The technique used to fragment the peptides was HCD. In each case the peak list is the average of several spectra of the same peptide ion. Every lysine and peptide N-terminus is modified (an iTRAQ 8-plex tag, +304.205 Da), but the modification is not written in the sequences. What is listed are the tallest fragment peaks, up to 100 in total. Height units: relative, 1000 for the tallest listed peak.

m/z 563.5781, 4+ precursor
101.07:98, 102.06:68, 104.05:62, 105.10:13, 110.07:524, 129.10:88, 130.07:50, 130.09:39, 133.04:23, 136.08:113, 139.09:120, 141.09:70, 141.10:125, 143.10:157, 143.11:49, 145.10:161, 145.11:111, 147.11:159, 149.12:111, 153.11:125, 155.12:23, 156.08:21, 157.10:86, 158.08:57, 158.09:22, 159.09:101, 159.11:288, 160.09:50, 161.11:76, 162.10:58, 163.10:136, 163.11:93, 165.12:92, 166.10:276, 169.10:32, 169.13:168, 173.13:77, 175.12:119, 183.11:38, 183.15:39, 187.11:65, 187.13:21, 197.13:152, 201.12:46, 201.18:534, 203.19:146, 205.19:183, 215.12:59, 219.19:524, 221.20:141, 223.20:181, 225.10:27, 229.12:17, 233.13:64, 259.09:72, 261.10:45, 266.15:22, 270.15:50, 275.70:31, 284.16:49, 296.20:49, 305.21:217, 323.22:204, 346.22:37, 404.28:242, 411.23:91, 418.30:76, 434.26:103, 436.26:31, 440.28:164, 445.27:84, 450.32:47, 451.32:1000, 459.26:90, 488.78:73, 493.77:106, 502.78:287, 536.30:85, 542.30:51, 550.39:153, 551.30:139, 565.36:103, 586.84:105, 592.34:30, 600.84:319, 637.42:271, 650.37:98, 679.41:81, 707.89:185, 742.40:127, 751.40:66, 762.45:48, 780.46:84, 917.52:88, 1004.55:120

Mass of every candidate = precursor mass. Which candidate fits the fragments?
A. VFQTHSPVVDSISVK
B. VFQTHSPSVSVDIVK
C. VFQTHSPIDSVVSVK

A, namely VFQTHSPVVDSISVK. Matched b and y ions by option: 16 for A, 11 for B and 13 for C.

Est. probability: 99%
Explained peaks: 101.07 = Q immonium, 110.07 = H immonium, 266.15 = internal SPV-H2O, 275.70 = y2 2+, 284.16 = internal SPV, 296.20 = internal PVV, 305.21 = tag ion, 404.28 = b1, 411.23 = internal PVVD, 451.32 = y1, 459.26 = b5 2+, 493.77 = b6-H2O 2+, 502.78 = b6 2+, 542.30 = b7-H2O 2+, 550.39 = y2, 551.30 = b7 2+, 600.84 = b8 2+, 637.42 = y3, 650.37 = b9 2+, 679.41 = b3, 707.89 = b10 2+, 742.40 = b11-H2O 2+, 751.40 = b11 2+, 762.45 = b4-H2O, 780.46 = b4, 917.52 = b5, 1004.55 = b6